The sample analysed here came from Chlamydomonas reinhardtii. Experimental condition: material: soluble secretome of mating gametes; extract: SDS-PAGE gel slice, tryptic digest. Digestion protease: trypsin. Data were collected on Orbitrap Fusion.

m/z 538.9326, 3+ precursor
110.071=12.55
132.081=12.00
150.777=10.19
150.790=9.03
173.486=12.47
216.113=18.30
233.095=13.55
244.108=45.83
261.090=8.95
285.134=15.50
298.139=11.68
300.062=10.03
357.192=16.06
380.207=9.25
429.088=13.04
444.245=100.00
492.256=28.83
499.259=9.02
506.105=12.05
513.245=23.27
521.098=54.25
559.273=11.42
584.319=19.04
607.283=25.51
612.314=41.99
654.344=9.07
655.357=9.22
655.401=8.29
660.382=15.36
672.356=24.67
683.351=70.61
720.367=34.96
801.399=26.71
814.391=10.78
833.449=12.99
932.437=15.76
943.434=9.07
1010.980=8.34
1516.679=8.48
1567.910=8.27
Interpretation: HFLDVAMEIDPAEK
Reliability: secure
Next best: none found
Modified residues: none; Formula: C72H111N17O23S; Precursor mass error: +0.0 ppm; Share of listed intensity explained: 54%; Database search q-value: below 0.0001; Source protein: Asparagine synthetase [glutamine-hydrolyzing] (CHLRE_01g004300v5, A8JG07); Position in protein: 409-422; Organism: Chlamydomonas reinhardtii; Neutral mass: 1613.776 Da
Annotation: 444.25 [y4]; 559.27 [y5]; 672.36 [y6]; 801.40 [y7]; 932.44 [y8]; 285.13 [b2]; 513.25 [b4]; 612.31 [b5]; 683.35 [b6]; 814.39 [b7]; 943.43 [b8]; 654.34 [y6-H2O]; 380.21 [b3-H2O]; 584.32 [a5]; 655.36 [a6]; 233.10 [ME-CO internal]; 261.09 [ME internal]; 298.14 [PAE internal]; 110.07 [H immonium]